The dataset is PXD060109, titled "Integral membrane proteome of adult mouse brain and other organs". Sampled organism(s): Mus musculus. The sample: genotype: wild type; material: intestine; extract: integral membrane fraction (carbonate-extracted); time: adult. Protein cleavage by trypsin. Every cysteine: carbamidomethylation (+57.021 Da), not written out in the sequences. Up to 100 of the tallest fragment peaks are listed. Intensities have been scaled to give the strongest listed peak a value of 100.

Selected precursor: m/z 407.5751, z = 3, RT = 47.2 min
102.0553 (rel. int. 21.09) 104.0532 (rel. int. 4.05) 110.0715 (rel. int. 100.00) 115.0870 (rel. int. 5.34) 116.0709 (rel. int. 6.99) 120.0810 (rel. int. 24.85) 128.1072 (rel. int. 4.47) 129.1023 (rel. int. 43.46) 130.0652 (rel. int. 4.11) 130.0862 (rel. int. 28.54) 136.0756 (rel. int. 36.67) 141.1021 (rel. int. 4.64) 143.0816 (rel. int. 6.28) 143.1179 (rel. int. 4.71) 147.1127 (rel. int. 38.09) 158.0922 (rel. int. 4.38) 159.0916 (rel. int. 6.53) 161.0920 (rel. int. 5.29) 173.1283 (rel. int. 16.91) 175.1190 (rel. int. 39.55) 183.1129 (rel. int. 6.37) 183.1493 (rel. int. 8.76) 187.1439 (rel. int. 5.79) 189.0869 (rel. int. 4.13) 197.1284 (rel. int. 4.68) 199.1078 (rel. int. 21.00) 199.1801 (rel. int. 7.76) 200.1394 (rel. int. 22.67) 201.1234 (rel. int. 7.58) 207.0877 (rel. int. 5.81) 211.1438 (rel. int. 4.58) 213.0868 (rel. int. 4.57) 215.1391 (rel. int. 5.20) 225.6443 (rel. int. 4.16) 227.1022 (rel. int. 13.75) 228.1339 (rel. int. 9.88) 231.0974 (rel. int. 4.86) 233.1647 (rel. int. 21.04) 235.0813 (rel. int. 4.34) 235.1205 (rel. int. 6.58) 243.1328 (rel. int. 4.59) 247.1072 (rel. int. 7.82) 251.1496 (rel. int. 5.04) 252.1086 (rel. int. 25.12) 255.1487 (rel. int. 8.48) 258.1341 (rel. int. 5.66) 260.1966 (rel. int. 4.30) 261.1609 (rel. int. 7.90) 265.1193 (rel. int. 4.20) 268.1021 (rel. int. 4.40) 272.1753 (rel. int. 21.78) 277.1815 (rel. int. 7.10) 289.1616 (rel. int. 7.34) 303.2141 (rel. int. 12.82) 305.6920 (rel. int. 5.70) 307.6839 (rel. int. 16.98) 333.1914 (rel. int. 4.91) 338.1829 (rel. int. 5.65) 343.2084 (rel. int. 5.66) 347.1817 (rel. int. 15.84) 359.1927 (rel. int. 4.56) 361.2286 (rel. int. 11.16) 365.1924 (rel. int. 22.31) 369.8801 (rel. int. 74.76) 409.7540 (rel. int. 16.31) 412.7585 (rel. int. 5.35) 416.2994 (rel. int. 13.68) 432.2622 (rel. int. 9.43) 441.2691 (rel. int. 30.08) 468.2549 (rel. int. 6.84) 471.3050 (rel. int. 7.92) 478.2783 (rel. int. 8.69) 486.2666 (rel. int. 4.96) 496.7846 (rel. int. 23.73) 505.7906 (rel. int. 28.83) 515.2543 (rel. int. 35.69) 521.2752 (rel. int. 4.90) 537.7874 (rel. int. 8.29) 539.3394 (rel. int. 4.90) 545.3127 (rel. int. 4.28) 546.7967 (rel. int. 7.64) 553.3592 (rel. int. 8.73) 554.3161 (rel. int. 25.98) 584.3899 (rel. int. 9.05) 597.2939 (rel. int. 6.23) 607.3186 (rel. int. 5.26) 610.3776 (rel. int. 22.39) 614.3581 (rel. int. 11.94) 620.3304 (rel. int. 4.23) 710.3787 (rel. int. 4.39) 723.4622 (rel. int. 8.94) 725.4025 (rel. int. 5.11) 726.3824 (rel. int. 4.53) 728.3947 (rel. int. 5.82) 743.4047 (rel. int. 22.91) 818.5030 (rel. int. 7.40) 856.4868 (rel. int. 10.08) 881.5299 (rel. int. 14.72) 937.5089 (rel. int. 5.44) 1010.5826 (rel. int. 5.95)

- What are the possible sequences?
  * LPEGTLGHIKR [99%]

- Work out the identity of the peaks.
  102.0553 imm. E; 110.0715 imm. H; 158.0922 y1-NH3; 175.1190 y1; 183.1493 a2; 200.1394 y3-NH3++; 211.1438 b2; 277.1815 y4++; 303.2141 y2; 305.6920 y5++; 369.8801 y10+++; 412.7585 y7++; 416.2994 y3; 432.2622 y8-H2O++; 441.2691 y8++; 496.7846 y9-H2O++; 505.7906 y9++; 545.3127 y10-H2O++; 553.3592 y4; 554.3161 y10++; 610.3776 y5; 723.4622 y6; 881.5299 y8; 1010.5826 y9
Likely interfering peptide: HNLIEVRPDK (3+), giving 147.1127 y1; 252.1086 b2; 359.1927 y3; 365.1924 b3; 478.2783 b4; 607.3186 b5; 614.3581 y5; 743.4047 y6; 856.4868 y7